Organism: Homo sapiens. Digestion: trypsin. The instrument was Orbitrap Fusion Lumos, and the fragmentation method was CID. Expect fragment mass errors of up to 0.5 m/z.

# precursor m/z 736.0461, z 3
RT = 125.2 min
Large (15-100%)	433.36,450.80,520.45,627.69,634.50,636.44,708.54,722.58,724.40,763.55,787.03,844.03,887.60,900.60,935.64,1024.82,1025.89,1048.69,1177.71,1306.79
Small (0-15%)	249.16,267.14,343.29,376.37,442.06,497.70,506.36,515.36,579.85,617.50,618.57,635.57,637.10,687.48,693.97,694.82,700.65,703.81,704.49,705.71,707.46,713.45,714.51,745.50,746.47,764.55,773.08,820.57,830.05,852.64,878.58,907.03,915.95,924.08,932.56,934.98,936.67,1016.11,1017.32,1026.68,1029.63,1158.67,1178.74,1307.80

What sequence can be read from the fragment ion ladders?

The precursor's neutral mass is 2205.116 Da, given m/z 736.0461 and charge 3+.

Here is the y series, read from the C-terminus and starting from water plus a proton (19.018):
y1 376.37: +357.35 = K(+229.16)
y2 433.36: +56.99 = G
y3 520.45: +87.09 = S
y4 634.50: +114.05 = N
y5 763.55: +129.05 = E
y6 900.60: +137.05 = H
y7 1029.63: +129.03 = E
y8 1158.67: +129.04 = E
From the final y ion to the whole peptide (MH+): 1047.45 = a gap (residues unknown)

We read the b series from the N-terminus, starting from a proton (1.007):
b1 343.29: +342.28 = L/I with the terminal +229.16
b 707.46: +364.17 = a gap (residues unknown)
b 820.57: +113.11 = L/I
b 935.64: +115.07 = D
b 1048.69: +113.05 = L/I
b 1177.71: +129.02 = E
b 1306.79: +129.08 = E

Reading, N- to C-terminus: (tmt)-L(364.17 Da)LDLEEHENSGK(tmt) (unresolved stretches are given as masses). Any L could be I.

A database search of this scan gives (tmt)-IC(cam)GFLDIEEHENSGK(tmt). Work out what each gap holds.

The gap of 364.17 is C(cam)GF, calculated 364.121.
Peptide mass: 2205.114 Da (calculated).

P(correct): 0.99
Ions assigned:
mz,ion
343.29,b1
376.37,y1
433.36,y2
450.80,y6^2
506.36,y7-H2O^2
515.36,y7^2
520.45,y3
579.85,y8^2
617.50,y4-NH3
618.57,y4-NH3 isotope
634.50,y4
635.57,y4 isotope
636.44,y9^2
693.97,y10^2
707.46,b4
713.45,b10-H2O^2
722.58,b10^2
745.50,y5-H2O
763.55,y5
764.55,y5 isotope
787.03,b11^2
820.57,b5
844.03,b12^2
852.64,y13^2
878.58,b13-H2O^2
887.60,b13^2
900.60,y6
907.03,b14-H2O^2
915.95,b14^2
932.56,y14^2
935.64,b6
936.67,b6 isotope
1029.63,y7
1048.69,b7
1158.67,y8
1177.71,b8
1178.74,b8 isotope
1306.79,b9
1307.80,b9 isotope